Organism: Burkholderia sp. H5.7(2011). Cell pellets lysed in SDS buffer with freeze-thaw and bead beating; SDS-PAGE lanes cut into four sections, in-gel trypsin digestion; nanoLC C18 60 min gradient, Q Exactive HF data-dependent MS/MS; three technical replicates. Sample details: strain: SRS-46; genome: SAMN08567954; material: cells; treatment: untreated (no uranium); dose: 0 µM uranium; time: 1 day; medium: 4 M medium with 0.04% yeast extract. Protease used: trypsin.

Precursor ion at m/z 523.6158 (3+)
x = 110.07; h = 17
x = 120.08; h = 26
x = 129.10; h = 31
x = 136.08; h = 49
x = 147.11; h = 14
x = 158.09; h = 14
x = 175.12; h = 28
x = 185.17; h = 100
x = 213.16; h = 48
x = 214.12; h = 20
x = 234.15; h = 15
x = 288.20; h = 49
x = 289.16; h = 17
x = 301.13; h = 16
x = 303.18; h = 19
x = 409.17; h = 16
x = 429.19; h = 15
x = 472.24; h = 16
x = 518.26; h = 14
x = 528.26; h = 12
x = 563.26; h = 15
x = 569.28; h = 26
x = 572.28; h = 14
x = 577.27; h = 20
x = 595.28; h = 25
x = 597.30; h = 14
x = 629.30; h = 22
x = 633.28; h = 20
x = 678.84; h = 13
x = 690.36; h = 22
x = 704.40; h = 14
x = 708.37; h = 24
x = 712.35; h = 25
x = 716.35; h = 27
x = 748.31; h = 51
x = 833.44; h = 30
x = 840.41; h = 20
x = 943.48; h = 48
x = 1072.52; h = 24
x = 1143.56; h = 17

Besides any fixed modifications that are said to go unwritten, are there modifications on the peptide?
None to report.

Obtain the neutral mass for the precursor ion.
1567.826 Da, where the mass equals 3 times (m/z − 1.00728).

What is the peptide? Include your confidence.
IVVNAEGGLFHEQR
Conf.: 0.99

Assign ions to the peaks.
175.12 (y1), 303.18 (y2), 569.28 (y4), 716.35 (y5), 943.48 (y8), 472.24 (y8++), 1072.52 (y9), 1143.56 (y10), 572.28 (y10++), 629.30 (y11++), 678.84 (y12++), 213.16 (b2), 158.09 (y1-NH3), 185.17 (a2), 214.12 (int VN), 110.07 (Imm-H), 120.08 (Imm-F)
Probable co-eluting peptide: YHQVSLGADYSLSK (3+, m/z 523.26): 147.11 (y1), 234.15 (y2), 301.13 (b2), 429.19 (b3), 528.26 (b4), 712.35 (y6), 840.41 (y8)